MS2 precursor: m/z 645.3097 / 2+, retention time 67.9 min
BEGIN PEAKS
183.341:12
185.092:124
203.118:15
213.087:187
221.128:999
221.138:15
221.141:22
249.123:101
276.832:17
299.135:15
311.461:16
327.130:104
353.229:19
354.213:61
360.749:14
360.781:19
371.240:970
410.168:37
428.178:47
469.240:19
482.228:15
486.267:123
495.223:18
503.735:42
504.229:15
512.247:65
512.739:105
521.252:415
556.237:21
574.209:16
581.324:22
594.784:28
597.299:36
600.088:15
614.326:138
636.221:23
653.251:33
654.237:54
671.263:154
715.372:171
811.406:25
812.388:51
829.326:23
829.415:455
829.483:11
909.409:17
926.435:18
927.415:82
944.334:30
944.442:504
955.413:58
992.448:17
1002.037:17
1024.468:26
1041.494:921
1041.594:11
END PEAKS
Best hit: TFPDNTQDPVR (99%)
Modified residues: none | Chemical formula: C55H84N16O20 | Theoretical neutral mass: 1288.6048 Da | Protein match: Uncharacterized protein (CT2147, Q8KAK9) | Neutral mass: 1288.605 Da
Peak assignments: PD-CO internal = 185.092, PD internal = 213.087, a2 = 221.128, b2 = 249.123, PDN internal = 327.130, y3-H2O = 353.229, y3-NH3 = 354.213, y3 = 371.240, PDNT internal = 428.178, y4-NH3 = 469.240, y4 = 486.267, y9-H2O++ = 512.247, y9-NH3++ = 512.739, y9++ = 521.252, PDNTQ internal = 556.237, y10++ = 594.784, y5-NH3 = 597.299, y5 = 614.326, PDNTQD internal = 671.263, y6 = 715.372, y7-H2O = 811.406, y7-NH3 = 812.388, y7 = 829.415, y8-H2O = 926.435, y8-NH3 = 927.415, y8 = 944.442, y9-NH3 = 1024.468, y9 = 1041.494

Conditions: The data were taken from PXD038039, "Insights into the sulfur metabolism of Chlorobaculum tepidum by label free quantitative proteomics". Sample organism: Chlorobaculum tepidum TLS. Experimental condition: material: whole cell lysate; time: 40 hours post incubation. Proteolysis was carried out with trypsin. The fragmentation method was HCD.